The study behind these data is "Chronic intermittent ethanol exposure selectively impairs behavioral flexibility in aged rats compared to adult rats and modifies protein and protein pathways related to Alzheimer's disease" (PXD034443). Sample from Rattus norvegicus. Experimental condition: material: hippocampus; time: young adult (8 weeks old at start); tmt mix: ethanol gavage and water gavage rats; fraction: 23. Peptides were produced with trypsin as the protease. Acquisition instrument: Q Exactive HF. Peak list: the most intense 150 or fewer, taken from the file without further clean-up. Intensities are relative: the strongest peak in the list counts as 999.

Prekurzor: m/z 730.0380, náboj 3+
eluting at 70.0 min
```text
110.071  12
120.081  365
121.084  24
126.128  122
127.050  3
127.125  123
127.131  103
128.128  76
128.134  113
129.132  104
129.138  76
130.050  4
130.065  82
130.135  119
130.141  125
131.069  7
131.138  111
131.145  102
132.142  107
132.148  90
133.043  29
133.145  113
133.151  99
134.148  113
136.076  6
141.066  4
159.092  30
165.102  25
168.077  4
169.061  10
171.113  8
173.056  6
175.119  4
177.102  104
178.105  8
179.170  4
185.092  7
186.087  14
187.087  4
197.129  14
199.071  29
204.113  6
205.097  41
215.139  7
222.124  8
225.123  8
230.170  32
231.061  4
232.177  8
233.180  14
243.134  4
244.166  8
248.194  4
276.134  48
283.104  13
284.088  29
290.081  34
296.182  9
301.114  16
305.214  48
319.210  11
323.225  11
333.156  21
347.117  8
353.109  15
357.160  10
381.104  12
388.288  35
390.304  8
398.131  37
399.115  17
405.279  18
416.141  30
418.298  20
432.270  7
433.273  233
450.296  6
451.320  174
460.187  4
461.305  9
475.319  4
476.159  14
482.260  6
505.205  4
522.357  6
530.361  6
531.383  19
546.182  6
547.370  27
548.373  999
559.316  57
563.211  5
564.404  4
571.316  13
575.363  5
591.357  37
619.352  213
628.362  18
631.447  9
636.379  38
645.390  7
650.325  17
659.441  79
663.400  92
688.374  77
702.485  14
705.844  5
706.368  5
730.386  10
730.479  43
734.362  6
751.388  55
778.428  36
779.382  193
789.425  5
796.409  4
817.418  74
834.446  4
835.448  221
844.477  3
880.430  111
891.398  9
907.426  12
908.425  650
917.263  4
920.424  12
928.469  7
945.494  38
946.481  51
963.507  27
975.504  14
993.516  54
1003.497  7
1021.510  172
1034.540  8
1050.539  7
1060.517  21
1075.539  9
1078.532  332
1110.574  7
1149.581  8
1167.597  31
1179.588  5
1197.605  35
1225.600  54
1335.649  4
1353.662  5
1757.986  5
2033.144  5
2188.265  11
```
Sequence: [TMTpro]-QWC[Carbamidomethyl]EIGFQGDDPK[TMTpro] - confident
Modified residues: a TMTpro tag on the N-terminus, carbamidomethylation on C3 and a TMTpro tag on K13
Formula: C85[13C]14H148N20[15N]4O29S
Calculated monoisotopic mass: 2187.0916 Da
Bond coverage: 12 of 12
Protein: ELMO domain containing 1 (Elmod1, A0A8I6GJG9)
Protein positions: 204-216
Precursor neutral mass: 2187.092 Da
Interpreted peaks: 120.081 (imm F) | 121.084 (imm F isotope) | 126.128 (tag reporter) | 127.125 (tag reporter) | 127.131 (tag reporter) | 128.128 (tag reporter) | 128.134 (tag reporter) | 129.132 (tag reporter) | 129.138 (tag reporter) | 130.135 (tag reporter) | 130.141 (tag reporter) | 131.138 (tag reporter) | 131.145 (tag reporter) | 132.142 (tag reporter) | 132.148 (tag reporter) | 133.043 (imm C(cam)) | 133.145 (tag reporter) | 133.151 (tag reporter) | 134.148 (tag reporter) | 159.092 (imm W) | 171.113 (int IG) | 173.056 (int GD) | 177.102 (int GF-CO) | 178.105 (int GF-CO isotope) | 186.087 (int QG) | 205.097 (int GF) | 215.139 (int EI-CO) | 225.123 (int EI-H2O) | 231.061 (int DD) | 243.134 (int EI) | 276.134 (int FQ) | 290.081 (int C[Carbamidomethyl]E) | 301.114 (int QGD) | 305.214 (tag ion) | 333.156 (int GFQ) | 347.117 (int WC[Carbamidomethyl]) | 405.279 (a1) | 416.141 (int QGDD) | 433.273 (b1) | 451.320 (y1) | 460.187 (int C[Carbamidomethyl]EIG) | 476.159 (int WC[Carbamidomethyl]E) | 482.260 (y6^2+) | 530.361 (y2-H2O) | 548.373 (y2) | 591.357 (a2) | 619.352 (b2) | 645.390 (y3-H2O) | 663.400 (y3) | 751.388 (a3) | 778.428 (y4) | 779.382 (b3) | 835.448 (y5) | 880.430 (a4) | 891.398 (b4-NH3) | 908.425 (b4) | 945.494 (y6-H2O) | 946.481 (y6-NH3) | 963.507 (y6) | 993.516 (a5) | 1003.497 (b5-H2O) | 1021.510 (b5) | 1050.539 (a6) | 1060.517 (b6-H2O) | 1078.532 (b6) | 1110.574 (y7) | 1149.581 (y8-H2O) | 1167.597 (y8) | 1197.605 (a7) | 1225.600 (b7) | 1335.649 (b8-H2O) | 1353.662 (b8)